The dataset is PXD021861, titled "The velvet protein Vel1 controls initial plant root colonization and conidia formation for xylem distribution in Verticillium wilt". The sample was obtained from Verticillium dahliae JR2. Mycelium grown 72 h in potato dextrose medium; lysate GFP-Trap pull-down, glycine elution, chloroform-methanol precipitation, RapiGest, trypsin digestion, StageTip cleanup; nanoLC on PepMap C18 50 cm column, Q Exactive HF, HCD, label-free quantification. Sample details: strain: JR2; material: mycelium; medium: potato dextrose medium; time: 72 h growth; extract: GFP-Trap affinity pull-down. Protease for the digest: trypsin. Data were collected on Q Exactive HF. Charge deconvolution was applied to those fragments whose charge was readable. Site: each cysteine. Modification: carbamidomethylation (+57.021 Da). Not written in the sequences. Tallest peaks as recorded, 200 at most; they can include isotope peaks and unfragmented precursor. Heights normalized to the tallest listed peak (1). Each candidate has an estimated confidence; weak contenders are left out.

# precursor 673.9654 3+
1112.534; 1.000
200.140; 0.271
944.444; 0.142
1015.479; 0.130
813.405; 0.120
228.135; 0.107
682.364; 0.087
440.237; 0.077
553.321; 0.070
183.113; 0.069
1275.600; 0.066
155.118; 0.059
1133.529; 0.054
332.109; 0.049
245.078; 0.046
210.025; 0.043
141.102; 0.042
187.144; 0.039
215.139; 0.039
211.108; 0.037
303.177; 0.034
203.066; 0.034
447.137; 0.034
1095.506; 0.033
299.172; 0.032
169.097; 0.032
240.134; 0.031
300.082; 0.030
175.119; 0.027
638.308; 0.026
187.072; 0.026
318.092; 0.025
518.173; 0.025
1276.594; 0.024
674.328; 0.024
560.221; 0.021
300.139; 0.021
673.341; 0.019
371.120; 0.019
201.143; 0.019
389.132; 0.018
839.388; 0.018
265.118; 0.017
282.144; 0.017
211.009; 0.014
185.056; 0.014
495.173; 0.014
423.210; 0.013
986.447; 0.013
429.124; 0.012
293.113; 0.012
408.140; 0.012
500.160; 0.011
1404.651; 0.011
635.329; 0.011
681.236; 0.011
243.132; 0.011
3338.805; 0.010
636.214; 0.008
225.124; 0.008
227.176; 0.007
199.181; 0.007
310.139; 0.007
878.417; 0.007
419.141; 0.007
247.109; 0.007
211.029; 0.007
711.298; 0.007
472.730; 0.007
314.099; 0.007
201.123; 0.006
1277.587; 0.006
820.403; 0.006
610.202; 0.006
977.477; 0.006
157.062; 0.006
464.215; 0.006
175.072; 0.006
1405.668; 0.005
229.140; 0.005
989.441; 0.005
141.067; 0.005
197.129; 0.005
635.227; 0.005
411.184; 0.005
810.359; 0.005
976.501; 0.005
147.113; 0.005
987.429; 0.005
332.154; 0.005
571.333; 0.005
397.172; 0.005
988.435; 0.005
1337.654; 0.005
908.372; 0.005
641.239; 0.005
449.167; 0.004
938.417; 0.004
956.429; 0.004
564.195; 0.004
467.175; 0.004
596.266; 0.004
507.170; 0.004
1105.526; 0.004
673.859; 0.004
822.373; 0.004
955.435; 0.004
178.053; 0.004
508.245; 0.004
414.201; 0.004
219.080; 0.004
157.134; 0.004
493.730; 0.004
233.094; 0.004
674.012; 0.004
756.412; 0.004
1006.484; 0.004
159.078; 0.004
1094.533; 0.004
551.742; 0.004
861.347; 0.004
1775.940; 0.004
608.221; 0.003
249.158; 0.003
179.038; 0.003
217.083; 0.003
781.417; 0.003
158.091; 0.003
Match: NLADSDEYPAMMEIHQR - almost certain, 99%
Calculated monoisotopic mass: 2018.8826 Da | Precursor error: -4.1 ppm | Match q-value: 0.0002 | Precursor neutral mass: 2018.874 Da
Annotation: 141.102 internal PA-CO, 158.091 y1-NH3, 159.078 internal AD-CO, 169.097 internal PA, 175.072 internal DS-CO, 175.119 y1, 185.056 internal DS-H2O, 187.072 internal AD, 200.140 a2, 201.143 a2 13C, 203.066 internal DS, 211.108 b2-NH3, 215.139 internal EI-CO, 217.083 internal DE-CO, 225.124 internal EI-H2O, 228.135 b2, 229.140 b2 13C, 243.132 internal EI, 245.078 internal DE, 265.118 internal EY-CO, 282.144 b3-NH3, 293.113 internal EY, 299.172 b3, 300.082 internal DSD-H2O, 300.139 internal PAM, 303.177 y2, 314.099 internal SDE-H2O, 318.092 internal DSD, 332.109 internal SDE, 389.132 internal ADSD, 397.172 b4-NH3, 408.140 internal DEY, 414.201 b4, 423.210 y3-NH3, 440.237 y3, 447.137 internal DSDE, 464.215 y7-NH3++, 472.730 y7++, 495.173 internal SDEY, 508.245 y8++, 553.321 y4, 560.221 internal PAMME, 638.308 y10++, 682.364 y5, 813.405 y6, 908.372 b8, 944.444 y7, 1015.479 y8, 1094.533 y9-H2O, 1095.506 y9-NH3, 1112.534 y9, 1275.600 y10, 1276.594 y10 13C, 1277.587 y10 13C2, 1404.651 y11